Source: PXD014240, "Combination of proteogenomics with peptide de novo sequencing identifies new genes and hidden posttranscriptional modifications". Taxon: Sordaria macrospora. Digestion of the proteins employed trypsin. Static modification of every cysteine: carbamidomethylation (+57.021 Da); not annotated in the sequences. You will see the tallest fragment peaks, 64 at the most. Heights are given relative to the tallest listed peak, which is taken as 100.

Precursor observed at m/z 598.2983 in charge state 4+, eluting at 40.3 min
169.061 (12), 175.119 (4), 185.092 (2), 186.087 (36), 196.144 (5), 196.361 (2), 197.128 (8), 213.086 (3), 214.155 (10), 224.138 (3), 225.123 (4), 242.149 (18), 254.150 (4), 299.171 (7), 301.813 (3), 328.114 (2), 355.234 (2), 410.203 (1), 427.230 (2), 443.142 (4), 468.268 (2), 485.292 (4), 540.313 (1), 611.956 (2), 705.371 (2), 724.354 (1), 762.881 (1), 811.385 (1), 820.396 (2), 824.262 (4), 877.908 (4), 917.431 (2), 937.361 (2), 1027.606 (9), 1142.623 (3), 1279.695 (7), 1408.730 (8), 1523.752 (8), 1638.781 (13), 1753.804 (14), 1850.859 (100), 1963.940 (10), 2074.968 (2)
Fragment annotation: 175.119 = y(1), 485.292 = y(4), 1027.606 = y(9), 1142.623 = y(10), 1279.695 = y(11), 1408.730 = y(12), 1523.752 = y(13), 1638.781 = y(14), 1753.804 = y(15), 1850.859 = y(16), 1963.940 = y(17), 186.087 = b(2), 299.171 = b(3), 427.230 = b(4), 540.313 = b(5), 468.268 = y(4)-NH3, 811.385 = y(14)-NH3^2, 2074.968 = y(18)-NH3, 169.061 = b(2)-NH3, 410.203 = b(4)-NH3, 185.092 = int PD-CO, 213.086 = int PD, 214.155 = int QI-CO, 242.149 = int QI, 328.114 = int PDD, 355.234 = int IQL, 443.142 = int PDDD
Peptide candidates:
* GQIQLPDDDEHDLVTTQPGRR: 0.99
Modified residues: none
Theoretical neutral mass: 2389.1622 Da
Share of listed intensity explained: 85%
Cleavages seen: 13 of 20
Organism: Sordaria macrospora
Precursor neutral mass: 2389.164 Da
Residues whose order the peaks leave open: G1-Q2, L13-Q17, P18-R20